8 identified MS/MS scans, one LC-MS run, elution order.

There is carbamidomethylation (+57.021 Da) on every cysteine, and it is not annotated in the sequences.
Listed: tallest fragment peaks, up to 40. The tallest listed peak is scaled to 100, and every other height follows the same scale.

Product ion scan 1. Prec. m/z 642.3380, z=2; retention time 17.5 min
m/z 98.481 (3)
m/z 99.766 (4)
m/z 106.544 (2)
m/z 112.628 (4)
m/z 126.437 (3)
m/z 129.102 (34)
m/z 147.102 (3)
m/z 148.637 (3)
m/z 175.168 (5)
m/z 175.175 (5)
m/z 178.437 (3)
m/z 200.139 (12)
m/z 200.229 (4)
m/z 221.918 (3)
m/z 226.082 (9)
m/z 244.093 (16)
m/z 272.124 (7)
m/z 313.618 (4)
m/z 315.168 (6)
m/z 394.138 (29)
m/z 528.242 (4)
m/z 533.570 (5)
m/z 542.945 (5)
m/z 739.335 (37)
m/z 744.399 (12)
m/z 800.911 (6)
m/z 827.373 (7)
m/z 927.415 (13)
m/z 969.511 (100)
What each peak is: 744.40 = y7, 969.51 = y10 +PGA, 200.14 = b2 +AK, 315.17 = b3 +D
Match: AKDPGATPGQSVR (strong)
Calculated mass: 1282.6630 Da

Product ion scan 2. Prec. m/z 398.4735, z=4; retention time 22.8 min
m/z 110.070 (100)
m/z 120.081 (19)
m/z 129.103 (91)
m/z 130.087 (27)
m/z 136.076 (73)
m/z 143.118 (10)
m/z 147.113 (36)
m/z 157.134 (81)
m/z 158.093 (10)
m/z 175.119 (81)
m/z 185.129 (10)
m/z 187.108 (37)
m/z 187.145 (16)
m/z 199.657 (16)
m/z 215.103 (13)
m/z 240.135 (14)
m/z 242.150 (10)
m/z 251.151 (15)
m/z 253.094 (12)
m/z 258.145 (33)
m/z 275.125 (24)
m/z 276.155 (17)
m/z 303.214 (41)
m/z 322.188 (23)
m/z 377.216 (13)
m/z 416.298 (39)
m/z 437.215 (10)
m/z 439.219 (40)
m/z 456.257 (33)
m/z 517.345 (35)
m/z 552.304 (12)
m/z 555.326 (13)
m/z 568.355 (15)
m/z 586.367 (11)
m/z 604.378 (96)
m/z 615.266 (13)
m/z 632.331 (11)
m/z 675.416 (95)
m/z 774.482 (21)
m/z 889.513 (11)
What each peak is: 175.12 = y1 +R, 303.21 = y2 +K, 416.30 = y3 +L, 517.35 = y4 +T, 604.38 = y5 +S, 675.42 = y6 +A, 774.48 = y7 +V, 889.51 = y8 +D, 185.13 = b2 +AL, 322.19 = b3 +H, 158.09 = y1-NH3, 586.37 = y5-H2O, 157.13 = a2, 187.11 = DV-CO internal, 215.10 = DV internal, 240.14 = VAS-H2O internal, 251.15 = LH internal, 253.09 = HD internal, 258.15 = VAS internal, 275.13 = HH internal, 110.07 = H immonium
Match: ALHHDKDVASTLKR (very strong)
Calculated mass: 1589.8638 Da
Protein's organism: Schistosoma mansoni

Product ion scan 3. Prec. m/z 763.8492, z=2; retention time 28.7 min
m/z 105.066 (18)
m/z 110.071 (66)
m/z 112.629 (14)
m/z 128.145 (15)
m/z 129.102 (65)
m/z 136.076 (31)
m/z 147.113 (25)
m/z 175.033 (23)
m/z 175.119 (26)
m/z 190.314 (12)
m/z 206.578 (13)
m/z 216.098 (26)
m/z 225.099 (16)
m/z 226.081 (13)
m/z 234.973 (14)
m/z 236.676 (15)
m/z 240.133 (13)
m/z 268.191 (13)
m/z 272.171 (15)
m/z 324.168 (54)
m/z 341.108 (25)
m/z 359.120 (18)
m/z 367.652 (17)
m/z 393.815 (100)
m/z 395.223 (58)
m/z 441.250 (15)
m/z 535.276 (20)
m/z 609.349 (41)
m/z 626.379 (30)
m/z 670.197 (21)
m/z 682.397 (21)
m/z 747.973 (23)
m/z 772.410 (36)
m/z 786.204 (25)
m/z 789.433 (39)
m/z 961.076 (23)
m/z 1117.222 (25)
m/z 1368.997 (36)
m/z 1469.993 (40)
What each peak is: 175.12 = y1 +R, 272.17 = y2 +P, 626.38 = y5 +PTR, 789.43 = y6 +Y, 395.22 = y6++, 359.12 = b3 +END, 609.35 = y5-NH3, 772.41 = y6-NH3, 226.08 = b2-H2O, 341.11 = b3-H2O, 216.10 = a2, 136.08 = Y immonium
Match: ENDYTDYPTRPR (strong)
Calculated mass: 1525.6797 Da
Protein's organism: Schistosoma mansoni

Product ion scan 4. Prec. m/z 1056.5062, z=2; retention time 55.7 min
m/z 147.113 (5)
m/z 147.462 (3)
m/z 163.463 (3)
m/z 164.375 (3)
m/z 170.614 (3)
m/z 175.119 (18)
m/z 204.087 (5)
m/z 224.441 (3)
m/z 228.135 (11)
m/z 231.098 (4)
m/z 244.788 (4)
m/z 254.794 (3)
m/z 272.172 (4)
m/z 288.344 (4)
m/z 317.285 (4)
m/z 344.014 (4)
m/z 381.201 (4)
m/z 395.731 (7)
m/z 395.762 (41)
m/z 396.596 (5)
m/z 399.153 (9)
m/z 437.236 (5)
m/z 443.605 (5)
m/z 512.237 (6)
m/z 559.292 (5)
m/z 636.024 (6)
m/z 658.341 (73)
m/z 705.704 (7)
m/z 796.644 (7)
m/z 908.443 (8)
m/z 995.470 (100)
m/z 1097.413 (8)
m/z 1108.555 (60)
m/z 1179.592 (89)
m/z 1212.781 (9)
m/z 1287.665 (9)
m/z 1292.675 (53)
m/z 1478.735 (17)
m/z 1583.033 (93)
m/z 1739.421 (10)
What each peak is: 175.12 = y1 +R, 908.44 = y7, 995.47 = y8 +S, 1108.56 = y9 +I, 1179.59 = y10 +A, 1292.68 = y11 +L, 1478.74 = y13 +DA
Match: TTSTDQDALAISAQNCFIR (strong)
Calculated mass: 2110.9953 Da
Protein's organism: Schistosoma mansoni

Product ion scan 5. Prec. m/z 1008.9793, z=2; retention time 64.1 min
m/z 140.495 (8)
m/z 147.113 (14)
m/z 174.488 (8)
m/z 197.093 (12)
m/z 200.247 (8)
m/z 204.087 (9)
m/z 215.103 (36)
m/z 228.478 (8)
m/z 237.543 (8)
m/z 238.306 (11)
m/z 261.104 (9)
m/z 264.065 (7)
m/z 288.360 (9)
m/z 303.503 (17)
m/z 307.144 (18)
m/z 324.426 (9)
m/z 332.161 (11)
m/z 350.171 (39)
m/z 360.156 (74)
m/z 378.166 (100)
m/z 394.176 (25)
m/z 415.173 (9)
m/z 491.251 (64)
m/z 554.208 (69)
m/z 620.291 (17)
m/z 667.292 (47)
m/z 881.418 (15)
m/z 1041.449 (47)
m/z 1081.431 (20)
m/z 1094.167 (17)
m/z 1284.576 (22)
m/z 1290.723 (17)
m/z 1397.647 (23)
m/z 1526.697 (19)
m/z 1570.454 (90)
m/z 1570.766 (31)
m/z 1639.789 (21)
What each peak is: 147.11 = y1 +K, 307.14 = y2 +C, 394.18 = y3 +S, 554.21 = y4 +C, 667.29 = y5 +L, 881.42 = y7 +TL, 1041.45 = y8 +C, 1284.58 = y10 +DK, 1397.65 = y11 +L, 1526.70 = y12 +E, 1639.79 = y13 +L, 215.10 = b2 +[Acetyl]-AT, 378.17 = b3 +Y, 491.25 = b4 +L, 620.29 = b5 +E, 197.09 = b2-H2O, 360.16 = b3-H2O, 350.17 = a3
Match: [Acetyl]-ATYLELDKCTLLCSCK (very strong)
Calculated mass: 2015.9366 Da
Protein's organism: Schistosoma mansoni

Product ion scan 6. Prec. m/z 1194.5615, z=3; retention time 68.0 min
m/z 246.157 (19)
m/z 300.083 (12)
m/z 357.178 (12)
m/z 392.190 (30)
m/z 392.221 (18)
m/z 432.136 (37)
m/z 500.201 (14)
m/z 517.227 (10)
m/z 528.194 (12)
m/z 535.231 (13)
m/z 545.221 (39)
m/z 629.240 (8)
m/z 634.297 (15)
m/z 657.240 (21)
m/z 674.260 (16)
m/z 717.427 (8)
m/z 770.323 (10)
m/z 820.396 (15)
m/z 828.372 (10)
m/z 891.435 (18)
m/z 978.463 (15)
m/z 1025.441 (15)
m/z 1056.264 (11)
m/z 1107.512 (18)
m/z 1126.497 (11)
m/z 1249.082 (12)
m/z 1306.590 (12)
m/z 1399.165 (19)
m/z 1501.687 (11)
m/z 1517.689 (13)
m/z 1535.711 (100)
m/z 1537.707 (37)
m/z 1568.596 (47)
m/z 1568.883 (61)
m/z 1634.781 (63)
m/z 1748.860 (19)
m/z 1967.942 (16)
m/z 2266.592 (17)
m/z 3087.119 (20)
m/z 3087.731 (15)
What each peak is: 246.16 = y2 +AR, 535.23 = y4 +CE, 634.30 = y5 +V, 820.40 = y7 +SV, 891.44 = y8 +A, 978.46 = y9 +S, 1107.51 = y10 +E, 1535.71 = y14, 1634.78 = y15 +V, 1967.94 = y18 +GYL, 432.14 = b4, 545.22 = b5 +I, 674.26 = b6 +E, 1517.69 = y14-H2O, 300.08 = b3-H2O, 528.19 = b5-NH3, 657.24 = b6-NH3, 770.32 = b7-NH3, 1126.50 = b11-NH3, 517.23 = a5, 357.18 = NIE internal
Match: DSDNIEIAIDGLDNEGYLVGNEKESASVVCEAR (strong)
Calculated mass: 3580.6475 Da

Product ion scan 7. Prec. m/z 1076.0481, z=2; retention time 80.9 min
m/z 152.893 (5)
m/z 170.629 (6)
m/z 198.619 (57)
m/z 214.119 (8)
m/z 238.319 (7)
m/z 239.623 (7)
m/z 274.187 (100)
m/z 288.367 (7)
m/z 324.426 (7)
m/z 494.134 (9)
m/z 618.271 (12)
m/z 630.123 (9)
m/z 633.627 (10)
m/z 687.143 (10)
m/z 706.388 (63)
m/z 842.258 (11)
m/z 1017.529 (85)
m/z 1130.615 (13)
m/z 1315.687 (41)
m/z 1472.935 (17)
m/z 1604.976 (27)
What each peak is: 274.19 = y2 +VR, 706.39 = y6, 1017.53 = y9 +PVD, 1130.62 = y10 +L, 1315.69 = y12 +AN, 214.12 = b3 +GGV
Match: GGVMSQYLANLPVDGFIDVR (strong)
Calculated mass: 2150.0830 Da
Protein's organism: Schistosoma mansoni

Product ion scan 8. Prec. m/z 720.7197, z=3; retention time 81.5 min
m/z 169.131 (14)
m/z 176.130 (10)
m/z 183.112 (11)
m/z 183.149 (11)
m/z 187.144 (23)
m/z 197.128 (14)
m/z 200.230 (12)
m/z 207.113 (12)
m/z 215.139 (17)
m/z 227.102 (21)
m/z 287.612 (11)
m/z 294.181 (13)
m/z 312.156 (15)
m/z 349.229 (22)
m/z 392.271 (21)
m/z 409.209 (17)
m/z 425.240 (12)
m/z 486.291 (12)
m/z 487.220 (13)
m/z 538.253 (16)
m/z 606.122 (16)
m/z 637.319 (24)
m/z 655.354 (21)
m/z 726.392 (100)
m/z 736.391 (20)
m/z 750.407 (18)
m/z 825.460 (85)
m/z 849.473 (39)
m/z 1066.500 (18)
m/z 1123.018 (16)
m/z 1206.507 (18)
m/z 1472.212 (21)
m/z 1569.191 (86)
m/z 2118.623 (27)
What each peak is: 655.35 = y5, 726.39 = y6 +A, 825.46 = y7 +V, 750.41 = b7, 849.47 = b8 +V, 183.15 = a2, 294.18 = PPV internal, 312.16 = PVD internal, 409.21 = PPVD internal, 425.24 = EVVP internal, 487.22 = PEIM[Oxidation] internal, 538.25 = PPVDE internal, 637.32 = PPVDEV internal
Match: LPPVDEVVPEIM[Oxidation]VAYFGLR (strong)
Calculated mass: 2159.1337 Da
Protein's organism: Schistosoma mansoni

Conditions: In terms of species, the sample is from Schistosoma mansoni. Sample details: material: esophageal fragment; time: adult, 45 days after mouse infection. The protease here was trypsin.